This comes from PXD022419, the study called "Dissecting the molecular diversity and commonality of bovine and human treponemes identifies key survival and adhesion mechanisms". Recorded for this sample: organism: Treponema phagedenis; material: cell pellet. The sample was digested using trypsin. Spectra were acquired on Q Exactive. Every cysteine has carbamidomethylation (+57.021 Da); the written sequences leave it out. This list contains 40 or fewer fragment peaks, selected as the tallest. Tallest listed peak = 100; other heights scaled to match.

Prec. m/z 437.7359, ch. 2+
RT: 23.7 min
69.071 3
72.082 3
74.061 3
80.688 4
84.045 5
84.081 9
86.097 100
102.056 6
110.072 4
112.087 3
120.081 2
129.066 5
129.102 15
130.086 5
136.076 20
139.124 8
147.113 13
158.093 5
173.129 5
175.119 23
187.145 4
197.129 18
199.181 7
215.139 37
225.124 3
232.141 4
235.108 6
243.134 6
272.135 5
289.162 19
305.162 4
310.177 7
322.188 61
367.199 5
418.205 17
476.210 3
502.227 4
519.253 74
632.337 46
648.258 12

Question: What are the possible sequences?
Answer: EIITENR
Assignment confidence: 99%

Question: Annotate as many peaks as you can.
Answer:
74.061 Imm-T
84.045 Imm-E-H2O
86.097 Imm-L/I
102.056 a1
112.087 Imm-R-NH3
158.093 y1-NH3
175.119 y1
215.139 a2
225.124 b2-H2O
243.134 b2
272.135 y2-NH3
289.162 y2
418.205 y3
502.227 y4-NH3
519.253 y4
632.337 y5

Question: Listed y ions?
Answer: y1, y2, y3, y4 and y5.

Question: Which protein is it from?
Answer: HD/PDEase domain-containing protein (TPHV1_170027, A0A0B7GXC2, Treponema phagedenis), residues 6 to 12.

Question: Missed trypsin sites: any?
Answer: It has none.